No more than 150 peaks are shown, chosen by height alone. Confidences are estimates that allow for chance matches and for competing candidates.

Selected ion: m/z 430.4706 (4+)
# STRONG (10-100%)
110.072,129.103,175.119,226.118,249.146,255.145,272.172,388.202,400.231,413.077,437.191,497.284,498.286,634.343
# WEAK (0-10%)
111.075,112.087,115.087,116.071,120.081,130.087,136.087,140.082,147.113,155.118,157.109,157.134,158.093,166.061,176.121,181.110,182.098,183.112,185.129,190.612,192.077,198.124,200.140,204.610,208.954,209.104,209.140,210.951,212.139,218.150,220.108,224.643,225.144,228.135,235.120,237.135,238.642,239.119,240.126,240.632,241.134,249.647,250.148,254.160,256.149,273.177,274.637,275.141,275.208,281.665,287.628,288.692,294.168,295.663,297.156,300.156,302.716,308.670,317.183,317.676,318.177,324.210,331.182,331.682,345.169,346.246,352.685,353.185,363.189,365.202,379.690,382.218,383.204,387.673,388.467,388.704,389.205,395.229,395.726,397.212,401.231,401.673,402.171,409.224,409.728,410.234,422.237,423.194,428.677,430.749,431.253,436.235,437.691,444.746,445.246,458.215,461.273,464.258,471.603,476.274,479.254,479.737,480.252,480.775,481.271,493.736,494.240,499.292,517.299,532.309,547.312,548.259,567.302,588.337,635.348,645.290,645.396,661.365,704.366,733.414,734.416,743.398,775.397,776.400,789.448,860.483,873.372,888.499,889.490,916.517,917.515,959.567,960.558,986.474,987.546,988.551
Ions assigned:
175.119  y1 +R
272.172  y2 +P
400.231  y3 +Q
497.284  y4 +P
249.146  y4++
634.343  y5 +H
317.676  y5++
733.414  y6 +V
480.775  y8++ +NL
209.104  b2 +AH
365.202  b3 +R
479.254  b4 +N
240.126  b4++
873.372  b7 +S[Phospho]LN
437.191  b7++
493.736  b8++ +L
157.109  y1-H2O
158.093  y1-NH3
254.160  y2-H2O
255.145  y2-NH3
382.218  y3-H2O
383.204  y3-NH3
480.252  y4-NH3
240.632  y4-NH3++
274.637  b5-H3PO4++
331.182  b6-H3PO4++
775.397  b7-H3PO4
388.202  b7-H3PO4++
428.677  b7-NH3++
444.746  b8-H3PO4++
987.546  b9-H3PO4
181.110  a2
198.124  PQ-CO internal
200.140  LN-CO internal
209.140  VH-CO internal
226.118  PQ internal
228.135  LN internal
235.120  HP internal
237.135  VH internal
294.168  HR internal
110.072  imm H
112.087  imm R-NH3
111.075  imm H isotope
176.121  y1 isotope
241.134  y4-NH3++ isotope
249.647  y4++ isotope
250.148  y4++ 2nd isotope
256.149  y2-NH3 isotope
273.177  y2 isotope
275.141  b5-H3PO4++ isotope
318.177  y5++ isotope
331.682  b6-H3PO4++ isotope
388.704  b7-H3PO4++ isotope
389.205  b7-H3PO4++ 2nd isotope
401.231  y3 isotope
437.691  b7++ isotope
445.246  b8-H3PO4++ isotope
494.240  b8++ isotope
498.286  y4 isotope
499.292  y4 2nd isotope
635.348  y5 isotope
734.416  y6 isotope
776.400  b7-H3PO4 isotope
988.551  b9-H3PO4 isotope
Best hit: AHRNS[Phospho]LNLVHPQPR (prob. 99%)
Theoretical neutral mass: 1717.8526 Da; Precursor mass error: +0.4 ppm; Explained intensity: 67%; Bonds covered: 11 of 13; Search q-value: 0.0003; Taxon: Neurospora crassa; Observed mass: 1717.853 Da

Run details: Origin (species): Neurospora crassa. Sample details: strain: FGSC 2489; genotype: wild type; medium: Vogel's salts, pre-grown on 2% sucrose; treatment: D-glucose; dose: 2 mM; time: 2 minute; extract: IMAC phosphopeptide enrichment. The proteins had been digested by trypsin. For these measurements the instrument was Q Exactive.